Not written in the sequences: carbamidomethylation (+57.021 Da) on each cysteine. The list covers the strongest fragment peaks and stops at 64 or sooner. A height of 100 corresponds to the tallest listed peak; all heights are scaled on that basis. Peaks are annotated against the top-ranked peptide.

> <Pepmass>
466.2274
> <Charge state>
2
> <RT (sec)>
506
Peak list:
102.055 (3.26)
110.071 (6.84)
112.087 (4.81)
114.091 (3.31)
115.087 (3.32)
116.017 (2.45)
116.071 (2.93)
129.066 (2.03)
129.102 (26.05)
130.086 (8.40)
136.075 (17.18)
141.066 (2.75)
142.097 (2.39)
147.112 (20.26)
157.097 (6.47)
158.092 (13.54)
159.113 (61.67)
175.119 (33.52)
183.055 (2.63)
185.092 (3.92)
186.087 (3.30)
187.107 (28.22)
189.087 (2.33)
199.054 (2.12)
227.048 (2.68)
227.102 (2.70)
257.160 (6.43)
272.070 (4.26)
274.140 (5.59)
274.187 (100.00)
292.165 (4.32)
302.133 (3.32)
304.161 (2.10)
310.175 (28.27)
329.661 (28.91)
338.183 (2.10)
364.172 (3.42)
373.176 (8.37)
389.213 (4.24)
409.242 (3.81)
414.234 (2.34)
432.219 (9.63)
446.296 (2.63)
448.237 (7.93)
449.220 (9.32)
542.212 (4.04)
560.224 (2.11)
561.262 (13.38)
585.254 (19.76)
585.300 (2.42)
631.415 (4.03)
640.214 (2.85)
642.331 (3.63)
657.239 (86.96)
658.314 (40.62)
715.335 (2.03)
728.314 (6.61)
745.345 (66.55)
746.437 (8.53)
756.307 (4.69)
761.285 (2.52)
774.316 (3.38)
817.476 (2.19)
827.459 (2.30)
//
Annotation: 175.12 is y1; 304.16 is y2; 432.22 is y3; 561.26 is y4; 658.31 is y5; 329.66 is y5 2+; 745.35 is y6; 373.18 is y6 2+; 187.11 is b2; 274.14 is b3; 158.09 is y1-NH3; 728.31 is y6-NH3; 364.17 is y6-H2O 2+; 159.11 is a2; 157.10 is int(SP-CO); 185.09 is int(SP); 227.10 is int(PE); 102.06 is imm. E; 112.09 is imm. R-NH3
Call: SVSPEQER [99%]
Chemical formula: C37H62N12O16; Precursor error: -0.5 ppm; Share of listed intensity explained: 44%; Source protein: TBC1 domain family member 17 (TBC1D17, Q9HA65); Location: 356-363; Species: Homo sapiens; Measured neutral mass: 930.440 Da; Order not fixed by the main ion series: S1-V2

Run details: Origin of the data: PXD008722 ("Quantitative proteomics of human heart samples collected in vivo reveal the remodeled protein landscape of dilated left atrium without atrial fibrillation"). The specimen is from Homo sapiens. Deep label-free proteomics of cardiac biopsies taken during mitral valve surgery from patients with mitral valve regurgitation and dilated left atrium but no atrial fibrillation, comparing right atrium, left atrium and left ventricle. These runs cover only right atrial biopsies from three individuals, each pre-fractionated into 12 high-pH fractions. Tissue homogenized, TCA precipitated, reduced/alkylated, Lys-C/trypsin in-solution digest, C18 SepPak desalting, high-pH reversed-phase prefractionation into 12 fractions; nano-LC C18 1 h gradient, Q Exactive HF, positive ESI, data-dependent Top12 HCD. Sample conditions: material: right atrium biopsy; clinical group: mitral valve regurgitation; fraction: 2. For digestion, trypsin was used. Precursor fragmentation: HCD.